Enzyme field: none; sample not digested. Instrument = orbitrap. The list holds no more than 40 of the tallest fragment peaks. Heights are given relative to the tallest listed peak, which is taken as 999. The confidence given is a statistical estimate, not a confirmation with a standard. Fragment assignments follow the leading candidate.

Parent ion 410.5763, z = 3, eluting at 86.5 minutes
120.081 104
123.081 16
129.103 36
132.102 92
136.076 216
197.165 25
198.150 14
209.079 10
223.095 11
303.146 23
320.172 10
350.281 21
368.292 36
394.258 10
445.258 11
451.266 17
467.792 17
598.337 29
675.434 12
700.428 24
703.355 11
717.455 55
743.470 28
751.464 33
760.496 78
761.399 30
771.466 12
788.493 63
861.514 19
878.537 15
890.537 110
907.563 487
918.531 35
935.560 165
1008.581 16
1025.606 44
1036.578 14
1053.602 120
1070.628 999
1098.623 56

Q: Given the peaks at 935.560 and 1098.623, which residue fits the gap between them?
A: Observed difference: 163.063. Matching residue: tyrosine (Y). Residue mass: 163.063.

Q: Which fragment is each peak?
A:
* 120.081 = imm(F)
* 132.102 = y1+
* 136.076 = imm(Y)
* 303.146 = b2-NH3+
* 320.172 = b2+
* 700.428 = b5-NH3+
* 717.455 = b5+
* 760.496 = a6+
* 771.466 = b6-NH3+
* 788.493 = b6+
* 907.563 = a7+
* 918.531 = b7-NH3+
* 935.560 = b7+
* 1070.628 = a8+
* 1098.623 = b8+

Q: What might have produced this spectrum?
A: YRKLRAFYL 99%

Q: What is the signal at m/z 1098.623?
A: The annotation at m/z 1098.623 is b8+, which stands for the first 8 residues (YRKLRAFY), charge 1+.